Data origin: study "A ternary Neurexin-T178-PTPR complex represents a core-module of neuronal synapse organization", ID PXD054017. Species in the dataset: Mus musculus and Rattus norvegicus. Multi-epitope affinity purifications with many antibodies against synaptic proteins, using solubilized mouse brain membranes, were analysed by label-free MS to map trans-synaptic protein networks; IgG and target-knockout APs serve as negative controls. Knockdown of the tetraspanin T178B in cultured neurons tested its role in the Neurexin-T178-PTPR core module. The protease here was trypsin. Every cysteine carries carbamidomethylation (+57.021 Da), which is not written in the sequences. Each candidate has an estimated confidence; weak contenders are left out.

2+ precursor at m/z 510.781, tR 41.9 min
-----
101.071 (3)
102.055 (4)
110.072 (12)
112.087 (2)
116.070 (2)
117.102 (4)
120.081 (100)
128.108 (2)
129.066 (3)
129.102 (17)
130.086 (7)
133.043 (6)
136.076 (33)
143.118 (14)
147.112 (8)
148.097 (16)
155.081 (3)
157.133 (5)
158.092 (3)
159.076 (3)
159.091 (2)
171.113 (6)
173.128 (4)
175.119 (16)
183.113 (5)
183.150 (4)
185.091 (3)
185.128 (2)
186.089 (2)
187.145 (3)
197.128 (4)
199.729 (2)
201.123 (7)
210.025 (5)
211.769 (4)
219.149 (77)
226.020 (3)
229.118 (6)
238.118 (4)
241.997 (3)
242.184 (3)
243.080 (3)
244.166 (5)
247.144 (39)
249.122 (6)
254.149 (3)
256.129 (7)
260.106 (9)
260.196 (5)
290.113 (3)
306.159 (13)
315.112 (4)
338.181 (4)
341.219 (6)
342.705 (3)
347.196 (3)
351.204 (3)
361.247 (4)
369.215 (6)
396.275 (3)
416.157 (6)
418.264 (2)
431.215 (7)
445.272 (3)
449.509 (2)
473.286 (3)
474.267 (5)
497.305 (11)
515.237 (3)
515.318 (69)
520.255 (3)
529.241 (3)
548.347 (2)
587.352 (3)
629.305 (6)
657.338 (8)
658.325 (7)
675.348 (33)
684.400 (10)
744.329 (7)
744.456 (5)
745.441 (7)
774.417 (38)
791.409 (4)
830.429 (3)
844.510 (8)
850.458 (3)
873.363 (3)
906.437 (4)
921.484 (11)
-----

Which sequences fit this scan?
- VFVCPGTLK (confident, 99%)

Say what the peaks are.
120.081 → imm. F
129.102 → y1-H2O
130.086 → y1-NH3
133.043 → imm. C(cam)
147.112 → y1
155.081 → int(PG)
159.076 → int(GT)
201.123 → y4-NH3^2
219.149 → a2
238.118 → int(PGT-H2O)
242.184 → y2-H2O
247.144 → b2
256.129 → int(PGT)
260.106 → int(VC)
260.196 → y2
315.112 → int(CPG)
338.181 → y6^2
361.247 → y3
369.215 → int(PGTL)
416.157 → int(CPGT)
418.264 → y4
497.305 → y5-H2O
515.318 → y5
657.338 → y6-H2O
658.325 → y6-NH3
675.348 → y6
774.417 → y7
921.484 → y8

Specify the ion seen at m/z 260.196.
m/z 260.196 is identified as y2, representing the last 2 residues (LK), charge 1+.

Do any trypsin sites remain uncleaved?
No missed cleavages.

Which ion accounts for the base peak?
The identity of the m/z 120.081 peak is imm. F: the immonium ion of phenylalanine.

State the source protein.
Adhesion G protein-coupled receptor L2 (Adgrl2, Q8JZZ7, Mus musculus), residues 137 to 145; the same sequence is also encoded elsewhere (other genes: 2).